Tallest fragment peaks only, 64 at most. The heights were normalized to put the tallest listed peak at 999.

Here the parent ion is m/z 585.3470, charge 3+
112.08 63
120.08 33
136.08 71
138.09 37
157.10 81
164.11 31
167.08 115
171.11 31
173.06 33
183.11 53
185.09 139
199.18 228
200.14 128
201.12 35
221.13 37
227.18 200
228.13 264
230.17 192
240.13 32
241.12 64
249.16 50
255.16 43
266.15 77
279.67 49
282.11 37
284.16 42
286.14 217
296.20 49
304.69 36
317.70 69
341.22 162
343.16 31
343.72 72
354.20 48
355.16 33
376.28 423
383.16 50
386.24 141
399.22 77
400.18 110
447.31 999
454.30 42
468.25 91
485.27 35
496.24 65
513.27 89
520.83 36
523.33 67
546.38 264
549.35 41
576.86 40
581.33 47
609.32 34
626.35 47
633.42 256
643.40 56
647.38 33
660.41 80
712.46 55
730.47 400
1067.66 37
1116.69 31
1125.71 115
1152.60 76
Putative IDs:
1. GDINILLIGDPSVAK(+229.16) (almost certain)
Modifications: a TMT 6/10/11-plex tag on K15 | Error: +0.2 ppm | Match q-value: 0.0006 | Observed mass: 1753.019 Da | Order taken from the database: G1-D2, L7-D10
Peak annotations: 157.10 -> internal-PS-CO, 167.08 -> internal-PS-H2O, 171.11 -> internal-IG, 173.06 -> b2, 185.09 -> internal-PS, 199.18 -> internal-IL-CO, 200.14 -> internal-IN-CO, 227.18 -> internal-IL, 228.13 -> internal-IN, 230.17 -> whole tag, 266.15 -> internal-PSV-H2O, 284.16 -> internal-PSV, 286.14 -> b3, 341.22 -> internal-INI, 343.16 -> internal-DIN, 376.28 -> y1, 383.16 -> b4-NH3, 399.22 -> internal-LIGD, 400.18 -> b4, 447.31 -> y2, 454.30 -> internal-INIL, 485.27 -> a5, 496.24 -> b5-NH3, 513.27 -> b5, 546.38 -> y3, 609.32 -> b6-NH3, 626.35 -> b6, 633.42 -> y4, 712.46 -> y5-H2O, 730.47 -> y5

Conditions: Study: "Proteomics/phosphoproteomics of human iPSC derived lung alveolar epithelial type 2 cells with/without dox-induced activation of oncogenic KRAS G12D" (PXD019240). Taxonomy: Homo sapiens. The sample: strain: iPSC line with NKX2-1 GFP and SFTPC tdTomato reporters; material: iPSC-derived alveolar epithelial type 2 cells; genotype: doxycycline-inducible KRAS G12D in AAVS1; extract: whole proteome; tmt mix: doxycycline vs vehicle. Peptides were produced with trypsin as the protease. For these measurements the instrument was Q Exactive HF-X. Fragment peaks have been charge-reduced to 1+ wherever their charge could be determined.